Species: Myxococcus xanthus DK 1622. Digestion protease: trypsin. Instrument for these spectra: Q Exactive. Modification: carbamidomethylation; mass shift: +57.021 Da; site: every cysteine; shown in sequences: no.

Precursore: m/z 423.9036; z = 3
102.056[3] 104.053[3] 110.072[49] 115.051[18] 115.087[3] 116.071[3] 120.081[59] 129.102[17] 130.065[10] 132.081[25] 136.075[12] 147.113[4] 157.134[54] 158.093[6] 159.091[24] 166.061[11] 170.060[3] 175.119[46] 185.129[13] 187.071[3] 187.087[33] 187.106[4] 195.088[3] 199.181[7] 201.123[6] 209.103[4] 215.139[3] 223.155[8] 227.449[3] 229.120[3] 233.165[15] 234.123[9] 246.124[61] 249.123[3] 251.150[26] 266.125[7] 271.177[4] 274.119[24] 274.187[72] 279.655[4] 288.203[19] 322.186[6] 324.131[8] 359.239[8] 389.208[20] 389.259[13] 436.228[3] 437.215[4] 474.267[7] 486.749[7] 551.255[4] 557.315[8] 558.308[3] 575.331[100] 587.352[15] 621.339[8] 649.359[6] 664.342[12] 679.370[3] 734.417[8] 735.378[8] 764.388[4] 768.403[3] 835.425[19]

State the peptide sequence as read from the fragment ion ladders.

A neutral mass of 1268.689 Da follows from the precursor at m/z 423.9036 with charge 3+.

y ladder from the C-terminus, baseline water + proton = 19.018:
y1 175.119: +156.101 = R
y2 274.187: +99.068 = V
y3 389.208: +115.021 = D
y5 649.359: +260.151 = possibly F + L/I (order not shown)
y6 764.388: +115.029 = D
y7 835.425: +71.037 = A
From the final y ion to the whole peptide (MH+): 434.27 = residues left unassigned

We read the b series from the N-terminus, starting from a proton (1.007):
b2 185.129: +184.122 = possibly A + L/I (order not shown)
b? 621.339: +436.210 = residues left unassigned
b? 768.403: +147.064 = F

Across the two ladders, b 185.129 to the complement of y 835.425: 250.15 = possibly H + L/I (order not shown)
Across the two ladders, b 768.403 to the complement of y 389.208: 113.09 = L/I

Result: <gap 184.122><gap 250.15>ADFLDVR, incomplete where a mass is shown. L stands for leucine or isoleucine, which have the same mass.

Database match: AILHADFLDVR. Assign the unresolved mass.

- AI: calculated 184.121, observed 184.122
- LH: calculated 250.143, observed 250.15
Total: 1268.688 Da calculated, 1268.689 Da from the precursor.

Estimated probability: 99%
Ion assignments: 175.119 (y1+ +R) | 274.187 (y2+ +V) | 389.208 (y3+ +D) | 649.359 (y5+ +FL) | 764.388 (y6+ +D) | 835.425 (y7+ +A) | 486.749 (y8++ +H) | 185.129 (b2+ +AI) | 621.339 (b6+) | 768.403 (b7+ +F) | 158.093 (y1-NH3+) | 157.134 (a2+) | 322.186 (LHA internal) | 324.131 (HAD internal) | 437.215 (LHAD internal) | 110.072 (immonium H) | 120.081 (immonium F)
Probable co-eluting peptide: LFLDAIR, charge 2, m/z 424.26; its peaks: 288.203 (y2+) | 359.239 (y3+) | 474.267 (y4+) | 587.352 (y5+) | 734.417 (y6+)